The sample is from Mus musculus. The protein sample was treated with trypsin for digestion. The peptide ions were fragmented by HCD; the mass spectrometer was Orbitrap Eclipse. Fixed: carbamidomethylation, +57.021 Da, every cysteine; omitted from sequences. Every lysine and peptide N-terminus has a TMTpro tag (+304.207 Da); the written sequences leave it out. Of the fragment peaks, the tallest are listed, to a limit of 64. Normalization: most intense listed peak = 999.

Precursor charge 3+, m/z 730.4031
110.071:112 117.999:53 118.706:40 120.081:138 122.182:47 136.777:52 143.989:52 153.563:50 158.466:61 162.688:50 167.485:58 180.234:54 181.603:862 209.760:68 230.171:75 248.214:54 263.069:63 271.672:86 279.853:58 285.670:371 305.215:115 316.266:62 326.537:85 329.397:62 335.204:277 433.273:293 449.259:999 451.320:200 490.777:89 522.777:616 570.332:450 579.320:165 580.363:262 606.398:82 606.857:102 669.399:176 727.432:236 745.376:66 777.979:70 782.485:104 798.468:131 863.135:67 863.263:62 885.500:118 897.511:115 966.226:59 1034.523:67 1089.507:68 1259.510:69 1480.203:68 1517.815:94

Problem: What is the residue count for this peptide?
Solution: Residue count: 13.

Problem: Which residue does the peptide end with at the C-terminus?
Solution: Lysine (K)

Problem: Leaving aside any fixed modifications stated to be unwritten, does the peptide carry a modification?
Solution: Yep: oxidation on M6.

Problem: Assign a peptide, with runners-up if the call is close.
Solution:
* QHVLDM(ox)LFSAFEK - 99%

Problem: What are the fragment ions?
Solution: 110.071 (imm(H)), 120.081 (imm(F)), 263.069 (DM(ox) internal), 285.670 (b2²⁺), 305.215 (cleaved tag), 335.204 (b3²⁺), 433.273 (b1), 449.259 (b5²⁺), 451.320 (y1), 522.777 (b6²⁺), 570.332 (b2), 579.320 (b7²⁺), 580.363 (y2), 669.399 (b3), 727.432 (y3), 782.485 (b4), 798.468 (y4), 885.500 (y5), 897.511 (b5)

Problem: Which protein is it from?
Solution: General transcription factor IIF subunit 2 (Gtf2f2, Q8R0A0), residues 181 to 193.

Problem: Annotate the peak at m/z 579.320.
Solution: At m/z 579.320 the ion is b7²⁺, which denotes the first 7 residues (QHVLDML), charge 2+.

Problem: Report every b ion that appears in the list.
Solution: b1, b2, b3, b4, b5, b6 and b7.